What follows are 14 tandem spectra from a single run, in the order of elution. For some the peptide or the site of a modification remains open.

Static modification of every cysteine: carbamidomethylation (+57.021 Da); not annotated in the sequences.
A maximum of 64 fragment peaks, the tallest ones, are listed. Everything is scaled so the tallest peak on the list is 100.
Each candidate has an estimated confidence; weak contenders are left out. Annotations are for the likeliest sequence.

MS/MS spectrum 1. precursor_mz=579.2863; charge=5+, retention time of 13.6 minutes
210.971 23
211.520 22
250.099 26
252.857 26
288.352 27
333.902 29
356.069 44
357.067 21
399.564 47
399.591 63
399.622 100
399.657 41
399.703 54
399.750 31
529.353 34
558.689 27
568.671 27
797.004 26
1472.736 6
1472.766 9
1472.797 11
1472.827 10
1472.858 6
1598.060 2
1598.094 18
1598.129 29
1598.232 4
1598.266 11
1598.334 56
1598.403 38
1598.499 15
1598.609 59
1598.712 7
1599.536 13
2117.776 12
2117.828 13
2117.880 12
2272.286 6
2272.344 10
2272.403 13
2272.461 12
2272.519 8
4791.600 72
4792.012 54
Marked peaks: none
Suggested sequence: no reliable match

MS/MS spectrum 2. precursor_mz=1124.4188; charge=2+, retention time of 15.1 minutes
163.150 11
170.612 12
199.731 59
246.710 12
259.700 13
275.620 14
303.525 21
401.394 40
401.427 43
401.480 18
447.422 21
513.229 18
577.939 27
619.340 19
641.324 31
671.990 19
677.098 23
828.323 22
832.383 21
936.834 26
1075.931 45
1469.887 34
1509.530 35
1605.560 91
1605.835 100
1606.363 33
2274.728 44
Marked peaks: none
Suggested sequence: unassigned

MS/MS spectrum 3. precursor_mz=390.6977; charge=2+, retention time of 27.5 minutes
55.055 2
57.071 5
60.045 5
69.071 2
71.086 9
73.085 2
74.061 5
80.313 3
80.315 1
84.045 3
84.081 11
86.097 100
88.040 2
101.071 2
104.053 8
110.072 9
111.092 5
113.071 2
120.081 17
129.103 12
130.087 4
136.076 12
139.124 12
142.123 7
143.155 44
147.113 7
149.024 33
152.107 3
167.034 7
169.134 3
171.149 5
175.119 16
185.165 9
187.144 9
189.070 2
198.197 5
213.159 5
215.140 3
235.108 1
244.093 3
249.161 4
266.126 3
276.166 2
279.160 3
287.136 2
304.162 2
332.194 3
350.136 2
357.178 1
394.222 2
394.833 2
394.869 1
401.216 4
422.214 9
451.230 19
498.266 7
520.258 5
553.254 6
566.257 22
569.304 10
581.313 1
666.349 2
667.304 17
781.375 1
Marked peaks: none
Suggested sequence: no confident match

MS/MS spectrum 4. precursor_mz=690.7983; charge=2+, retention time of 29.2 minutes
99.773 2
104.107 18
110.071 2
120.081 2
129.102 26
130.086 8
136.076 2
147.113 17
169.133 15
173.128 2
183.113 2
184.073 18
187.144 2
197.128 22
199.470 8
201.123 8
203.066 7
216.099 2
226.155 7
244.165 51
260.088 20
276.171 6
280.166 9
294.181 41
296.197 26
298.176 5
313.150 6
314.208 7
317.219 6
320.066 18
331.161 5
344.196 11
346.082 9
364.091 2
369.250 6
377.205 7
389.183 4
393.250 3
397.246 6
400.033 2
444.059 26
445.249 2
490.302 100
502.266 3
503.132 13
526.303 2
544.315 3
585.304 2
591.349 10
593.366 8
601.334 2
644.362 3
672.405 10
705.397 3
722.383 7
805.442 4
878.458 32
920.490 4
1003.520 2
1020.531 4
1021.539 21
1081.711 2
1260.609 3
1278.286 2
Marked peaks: none
Suggested sequence: none found

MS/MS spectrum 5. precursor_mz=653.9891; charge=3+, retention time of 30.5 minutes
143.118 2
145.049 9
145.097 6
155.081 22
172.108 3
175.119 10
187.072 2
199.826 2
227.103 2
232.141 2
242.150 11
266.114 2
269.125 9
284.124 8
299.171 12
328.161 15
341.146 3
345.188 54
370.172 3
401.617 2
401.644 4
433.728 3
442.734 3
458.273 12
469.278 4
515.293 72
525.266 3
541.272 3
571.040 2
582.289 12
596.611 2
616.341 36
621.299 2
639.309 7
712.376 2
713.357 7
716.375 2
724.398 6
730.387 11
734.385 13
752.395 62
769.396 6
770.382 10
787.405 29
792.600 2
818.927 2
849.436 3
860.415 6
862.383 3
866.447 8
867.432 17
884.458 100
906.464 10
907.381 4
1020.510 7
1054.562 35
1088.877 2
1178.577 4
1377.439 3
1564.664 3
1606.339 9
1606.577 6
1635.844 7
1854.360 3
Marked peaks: none
Suggested sequence: unidentified

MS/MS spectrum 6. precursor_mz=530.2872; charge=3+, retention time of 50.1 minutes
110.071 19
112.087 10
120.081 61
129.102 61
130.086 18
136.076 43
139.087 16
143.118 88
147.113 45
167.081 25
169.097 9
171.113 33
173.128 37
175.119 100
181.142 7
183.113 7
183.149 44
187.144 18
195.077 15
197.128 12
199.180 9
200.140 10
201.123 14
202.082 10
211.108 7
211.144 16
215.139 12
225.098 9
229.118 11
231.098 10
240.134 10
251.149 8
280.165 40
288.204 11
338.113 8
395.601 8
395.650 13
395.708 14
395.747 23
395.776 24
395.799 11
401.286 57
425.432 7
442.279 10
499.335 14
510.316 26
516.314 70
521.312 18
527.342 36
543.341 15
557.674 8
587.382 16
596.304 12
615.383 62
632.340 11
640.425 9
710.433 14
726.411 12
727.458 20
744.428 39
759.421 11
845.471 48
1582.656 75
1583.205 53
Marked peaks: 175.12: y1; 516.31: y4; 615.38: y5; 401.29: y3; 845.47: y7; 744.43: y6; 726.41: y6-H2O; 596.30: b5-NH3; 288.20: y2; 112.09: imm(R-NH3); 225.10: b2-H2O
Suggested sequence: QNKELMTEVDLLR
Probability: 90%
Alternatives: -
Matched intensity: 27%

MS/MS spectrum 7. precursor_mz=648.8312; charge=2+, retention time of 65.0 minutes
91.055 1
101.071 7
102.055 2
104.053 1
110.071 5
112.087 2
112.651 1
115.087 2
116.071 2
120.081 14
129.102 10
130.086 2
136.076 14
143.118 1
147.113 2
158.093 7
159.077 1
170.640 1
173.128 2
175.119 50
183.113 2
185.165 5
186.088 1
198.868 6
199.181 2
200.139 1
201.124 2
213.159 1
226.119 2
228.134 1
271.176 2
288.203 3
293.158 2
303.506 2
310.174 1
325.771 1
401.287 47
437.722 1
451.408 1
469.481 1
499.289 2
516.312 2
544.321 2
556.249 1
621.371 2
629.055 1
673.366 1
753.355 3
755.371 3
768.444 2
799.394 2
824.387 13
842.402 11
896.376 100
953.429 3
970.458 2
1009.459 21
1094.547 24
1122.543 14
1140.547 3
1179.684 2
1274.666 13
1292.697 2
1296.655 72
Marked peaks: 1296.66: precursor; 175.12: y1; 1094.55: a9; 1009.46: b8; 1122.54: b9; 120.08: imm(F); 101.07: imm(Q); 158.09: y1-NH3; 1140.55: y9; 288.20: y2; 271.18: y2-NH3; 112.09: imm(R-NH3); 102.06: imm(E); 104.05: imm(M)
Suggested sequence: REFVMMQSLR
Probability: 25%
Alternatives: -

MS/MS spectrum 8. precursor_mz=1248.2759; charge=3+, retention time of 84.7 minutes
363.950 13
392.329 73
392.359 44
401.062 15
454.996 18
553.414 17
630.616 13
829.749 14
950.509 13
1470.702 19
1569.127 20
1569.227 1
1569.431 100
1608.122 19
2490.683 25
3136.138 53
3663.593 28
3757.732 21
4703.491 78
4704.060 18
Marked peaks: none
Suggested sequence: no reliable match

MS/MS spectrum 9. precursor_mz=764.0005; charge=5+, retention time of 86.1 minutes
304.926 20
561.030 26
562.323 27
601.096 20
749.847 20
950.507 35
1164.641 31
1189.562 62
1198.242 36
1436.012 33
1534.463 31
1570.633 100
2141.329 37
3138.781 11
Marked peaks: none
Suggested sequence: unknown

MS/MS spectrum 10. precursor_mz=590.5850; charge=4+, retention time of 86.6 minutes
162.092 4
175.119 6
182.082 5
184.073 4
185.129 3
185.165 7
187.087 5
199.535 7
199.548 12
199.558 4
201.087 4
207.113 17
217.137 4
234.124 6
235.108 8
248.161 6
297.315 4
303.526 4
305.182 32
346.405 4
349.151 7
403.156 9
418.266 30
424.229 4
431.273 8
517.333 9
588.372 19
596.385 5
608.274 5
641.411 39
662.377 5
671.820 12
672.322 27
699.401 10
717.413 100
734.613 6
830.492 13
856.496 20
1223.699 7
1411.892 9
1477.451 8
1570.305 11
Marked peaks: 641.41: y6; 856.50: y8; 207.11: a2; 235.11: b2; 431.27: y4; 349.15: b3; 175.12: y1
Suggested sequence: FSNFIVQAIRDLVSQPLKAGR
Probability: 90%
Alternatives: -
Matched intensity: 21%
Probable second peptide in the scan: RDRDQEQSVLDWIEAVLGTK (4+, m/z 590.31): 248.16: y2; 305.18: y3; 418.27: y4; 517.33: y5; 588.37: y6; 717.41: y7

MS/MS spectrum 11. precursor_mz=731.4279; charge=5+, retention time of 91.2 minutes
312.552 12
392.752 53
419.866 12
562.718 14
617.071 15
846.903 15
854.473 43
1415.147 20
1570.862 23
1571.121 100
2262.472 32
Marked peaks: none
Suggested sequence: unassigned

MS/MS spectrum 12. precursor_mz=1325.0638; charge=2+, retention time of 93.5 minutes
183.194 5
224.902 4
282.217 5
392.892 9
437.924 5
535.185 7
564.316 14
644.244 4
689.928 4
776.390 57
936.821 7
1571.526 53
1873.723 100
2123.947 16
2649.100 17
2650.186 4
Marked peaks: none
Suggested sequence: unidentified

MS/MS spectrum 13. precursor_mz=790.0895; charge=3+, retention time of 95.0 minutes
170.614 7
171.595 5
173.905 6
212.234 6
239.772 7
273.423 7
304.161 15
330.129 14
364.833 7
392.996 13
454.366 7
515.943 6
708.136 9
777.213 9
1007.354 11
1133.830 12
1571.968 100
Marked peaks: 304.16: y2; 330.13: b3
Suggested sequence: VDDILLQQTIHTFQALLDER
Probability: 60%
Alternatives: -

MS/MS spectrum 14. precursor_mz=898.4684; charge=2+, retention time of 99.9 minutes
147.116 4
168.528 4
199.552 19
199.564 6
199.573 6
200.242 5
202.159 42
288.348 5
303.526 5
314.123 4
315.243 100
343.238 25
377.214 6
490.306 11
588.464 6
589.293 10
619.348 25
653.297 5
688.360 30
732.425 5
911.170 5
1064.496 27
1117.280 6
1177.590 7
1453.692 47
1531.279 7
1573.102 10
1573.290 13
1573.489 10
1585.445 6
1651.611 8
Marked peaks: none
Suggested sequence: none found

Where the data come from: The sample was prepared from Schistosoma mansoni. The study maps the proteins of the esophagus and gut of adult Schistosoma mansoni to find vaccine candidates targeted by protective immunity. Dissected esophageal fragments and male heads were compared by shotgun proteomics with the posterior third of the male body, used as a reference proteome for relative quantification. The sample: material: esophageal fragment; time: adult, 45 days after mouse infection. Peptides were generated by digestion with trypsin.